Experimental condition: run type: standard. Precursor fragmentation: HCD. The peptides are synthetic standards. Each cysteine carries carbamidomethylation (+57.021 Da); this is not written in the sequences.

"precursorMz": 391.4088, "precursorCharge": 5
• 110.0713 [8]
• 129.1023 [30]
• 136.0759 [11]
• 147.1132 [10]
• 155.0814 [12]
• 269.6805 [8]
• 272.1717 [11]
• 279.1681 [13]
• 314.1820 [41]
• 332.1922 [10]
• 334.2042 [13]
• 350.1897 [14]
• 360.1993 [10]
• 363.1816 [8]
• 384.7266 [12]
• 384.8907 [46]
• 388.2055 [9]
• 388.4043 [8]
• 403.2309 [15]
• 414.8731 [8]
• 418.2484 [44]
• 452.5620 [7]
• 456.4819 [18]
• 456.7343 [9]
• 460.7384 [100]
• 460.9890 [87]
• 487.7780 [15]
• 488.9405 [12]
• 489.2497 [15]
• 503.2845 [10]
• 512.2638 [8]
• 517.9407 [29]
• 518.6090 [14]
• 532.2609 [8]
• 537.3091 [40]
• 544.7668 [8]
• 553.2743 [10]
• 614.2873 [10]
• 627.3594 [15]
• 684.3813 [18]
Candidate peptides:
1. ICKPVLHQGEVCTKQR (0.90)
PTMs: only the fixed ones; Elemental formula: C82H141N27O24S2; Matched intensity: 25%; Bonds covered: 7 of 15; Order taken from the database: I1-K3, P4-V5, V11-R16
Labelled peaks: 460.74 y7^2 | 489.25 y8^2 | 553.27 y9^2 | 414.87 y10^3 | 452.56 y11^3 | 517.94 y13^3 | 388.21 b10^3 | 544.77 y9-NH3^2 | 110.07 Imm-H